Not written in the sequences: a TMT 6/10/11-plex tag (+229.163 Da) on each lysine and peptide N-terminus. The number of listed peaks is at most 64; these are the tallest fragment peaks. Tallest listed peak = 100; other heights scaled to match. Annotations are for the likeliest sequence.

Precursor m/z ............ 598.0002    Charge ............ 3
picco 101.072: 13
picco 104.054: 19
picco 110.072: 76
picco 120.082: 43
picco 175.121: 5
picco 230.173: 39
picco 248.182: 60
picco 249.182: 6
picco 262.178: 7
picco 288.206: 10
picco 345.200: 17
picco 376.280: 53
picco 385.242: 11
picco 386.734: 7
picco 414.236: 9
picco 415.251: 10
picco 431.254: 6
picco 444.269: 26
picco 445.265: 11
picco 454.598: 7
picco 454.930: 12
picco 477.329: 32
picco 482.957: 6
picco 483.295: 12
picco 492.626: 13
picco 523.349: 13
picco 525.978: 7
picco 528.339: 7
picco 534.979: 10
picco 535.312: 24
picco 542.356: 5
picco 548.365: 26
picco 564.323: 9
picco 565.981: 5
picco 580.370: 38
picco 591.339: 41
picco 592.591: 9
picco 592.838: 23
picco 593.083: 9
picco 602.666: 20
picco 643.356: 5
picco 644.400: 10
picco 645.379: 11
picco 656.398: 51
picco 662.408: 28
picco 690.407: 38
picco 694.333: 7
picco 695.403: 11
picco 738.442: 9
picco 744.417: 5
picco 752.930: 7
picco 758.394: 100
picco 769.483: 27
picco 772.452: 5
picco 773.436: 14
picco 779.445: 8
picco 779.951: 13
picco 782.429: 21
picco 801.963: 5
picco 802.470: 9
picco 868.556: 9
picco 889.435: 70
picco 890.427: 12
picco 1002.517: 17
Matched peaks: b5 (758.394) | b6 (889.435) | y1 (376.280) | tag ion (230.173) | y2 (477.329) | y4 (662.408) | y3 (548.365) | imm M (104.054) | b7 (1002.517) | y5-NH3 (773.436) | imm Q (101.072) | y4-NH3 (645.379) | y4-H2O (644.400) | b2 (415.251) | b3 (528.339) | y5-H2O²⁺ (386.734) | y5-H2O (772.452)
First choice: ANIDDMLQNATK, probability 0.99
Modified residues: only the fixed ones
Formula: C70[13C]8H132N18[15N]2O25S
Theoretical neutral mass: 1790.9602 Da
Precursor mass error: +10.3 ppm
Bond coverage: 9 of 11
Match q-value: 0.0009
Order not fixed by the main ion series: A1-N2

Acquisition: Enzyme used for proteolysis: trypsin. Fragmentation type: HCD.